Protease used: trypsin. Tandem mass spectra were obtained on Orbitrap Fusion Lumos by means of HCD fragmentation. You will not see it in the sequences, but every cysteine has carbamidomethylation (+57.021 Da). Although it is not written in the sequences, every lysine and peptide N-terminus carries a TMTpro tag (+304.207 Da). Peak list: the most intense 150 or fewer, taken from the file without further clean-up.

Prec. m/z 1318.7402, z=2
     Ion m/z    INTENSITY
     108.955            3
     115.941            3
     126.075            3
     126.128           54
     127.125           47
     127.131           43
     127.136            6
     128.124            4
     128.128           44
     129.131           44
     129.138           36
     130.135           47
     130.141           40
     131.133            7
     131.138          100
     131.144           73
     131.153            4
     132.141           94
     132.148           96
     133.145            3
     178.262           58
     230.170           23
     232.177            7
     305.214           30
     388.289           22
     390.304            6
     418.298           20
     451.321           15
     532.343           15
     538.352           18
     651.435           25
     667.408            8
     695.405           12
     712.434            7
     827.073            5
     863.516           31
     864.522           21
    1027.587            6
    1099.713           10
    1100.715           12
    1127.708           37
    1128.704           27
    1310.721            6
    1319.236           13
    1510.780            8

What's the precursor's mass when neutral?
The calculation (m/z − 1.00728) × 2 returns 2635.466 Da.

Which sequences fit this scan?
LNYKPQEEYPDLSK
Chance of being right: 0.99

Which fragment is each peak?
126.128	reporter
127.125	reporter
127.131	reporter
127.136	reporter
128.124	reporter
128.128	reporter
129.131	reporter
129.138	reporter
130.135	reporter
130.141	reporter
131.133	reporter
131.138	reporter
131.144	reporter
132.141	reporter
132.148	reporter
133.145	reporter
305.214	whole tag
390.304	a1
418.298	b1
451.321	y1
532.343	b2
538.352	y2
651.435	y3
667.408	a3
695.405	b3
863.516	y5
864.522	y5 iso1
1099.713	a4
1100.715	a4 iso1
1127.708	b4
1128.704	b4 iso1

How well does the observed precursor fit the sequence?
Computed m/z 1318.7412, giving -0.8 ppm error.